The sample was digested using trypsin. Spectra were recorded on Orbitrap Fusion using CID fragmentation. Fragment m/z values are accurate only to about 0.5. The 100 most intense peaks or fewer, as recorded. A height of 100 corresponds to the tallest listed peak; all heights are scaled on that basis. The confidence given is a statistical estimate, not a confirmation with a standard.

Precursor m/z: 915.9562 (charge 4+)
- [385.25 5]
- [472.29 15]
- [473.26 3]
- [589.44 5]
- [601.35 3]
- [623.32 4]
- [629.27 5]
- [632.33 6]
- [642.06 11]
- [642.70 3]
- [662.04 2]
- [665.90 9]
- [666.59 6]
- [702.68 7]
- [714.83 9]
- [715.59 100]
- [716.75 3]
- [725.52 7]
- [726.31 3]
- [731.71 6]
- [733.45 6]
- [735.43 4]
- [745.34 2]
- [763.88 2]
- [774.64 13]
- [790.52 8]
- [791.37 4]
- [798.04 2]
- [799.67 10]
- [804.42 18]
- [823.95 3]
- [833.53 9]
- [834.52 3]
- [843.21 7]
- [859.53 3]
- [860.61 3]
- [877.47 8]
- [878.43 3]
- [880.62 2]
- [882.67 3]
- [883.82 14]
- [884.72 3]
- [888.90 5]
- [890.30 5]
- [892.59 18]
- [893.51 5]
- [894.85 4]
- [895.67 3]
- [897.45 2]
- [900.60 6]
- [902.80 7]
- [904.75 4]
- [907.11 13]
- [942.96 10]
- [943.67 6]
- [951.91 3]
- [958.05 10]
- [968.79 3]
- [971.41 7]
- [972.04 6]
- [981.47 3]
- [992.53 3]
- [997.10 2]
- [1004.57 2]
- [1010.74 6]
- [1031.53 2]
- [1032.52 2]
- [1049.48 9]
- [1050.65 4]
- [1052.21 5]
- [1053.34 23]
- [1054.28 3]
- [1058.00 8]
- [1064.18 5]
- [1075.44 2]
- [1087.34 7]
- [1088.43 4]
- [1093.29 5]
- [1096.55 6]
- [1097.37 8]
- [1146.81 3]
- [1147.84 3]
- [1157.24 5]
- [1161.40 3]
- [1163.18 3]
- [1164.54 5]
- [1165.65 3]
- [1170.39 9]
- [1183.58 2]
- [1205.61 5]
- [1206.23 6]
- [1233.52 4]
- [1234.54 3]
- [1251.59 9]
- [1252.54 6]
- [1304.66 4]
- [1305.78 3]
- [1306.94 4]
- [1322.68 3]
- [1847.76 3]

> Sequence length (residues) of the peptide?
Length: 29 residues.

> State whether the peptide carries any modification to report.
Yes. What should be reported: a TMTpro tag on the N-terminus, a TMTpro tag on K1 and carbamidomethylation on C25.

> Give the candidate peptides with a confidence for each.
[TMTpro]-K[TMTpro]YSDVEVPASVTGYSFASDGDSGTC[Carbamidomethyl]SPLR
Posterior probability: 0.99
Other possibilities: none in contention

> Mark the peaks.
y_3 +PLR 385.25
y_4 +S 472.29
y_5 +C[Carbamidomethyl] 632.33
y_6 +T 733.45
y_7 +G 790.52
y_8 +S 877.47
y_9 +D 992.53
y_10 +G 1049.48
y_11 +D 1164.54
y_12 +S 1251.59
y_13 +A 1322.68
y_14++ +F 735.43
y_17++ +GYS 888.90
b_2 +[TMTpro]-K[TMTpro]Y 900.60
b_6++ 665.90
b_7++ +V 715.59
b_9++ +PA 799.67
b_11++ +SV 892.59
b_12++ +T 942.96
b_14++ +GY 1053.34
b_16++ +SF 1170.39
y_8-H2O 859.53
y_10-H2O 1031.53
y_12-H2O 1233.52
y_13-H2O 1304.66
b_2-H2O 882.67
y_4 13C 473.26
y_7 13C 791.37
y_8 13C 878.43
y_10 13C 1050.65
y_11 13C 1165.65
y_12 13C 1252.54
y_13-H2O 13C 1305.78

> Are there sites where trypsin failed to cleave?
Yes, 1; the enzyme did not cut after K1.

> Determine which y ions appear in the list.
y3, y4, y5, y6, y7, y8, y9, y10, y11, y12, y13, y14 and y17.

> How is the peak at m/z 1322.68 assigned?
You are looking at y_13 at m/z 1322.68, which corresponds to the last 13 residues (ASDGDSGTCSPLR), charge 1+.

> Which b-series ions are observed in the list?
b2, b6, b7, b9, b11, b12, b14 and b16.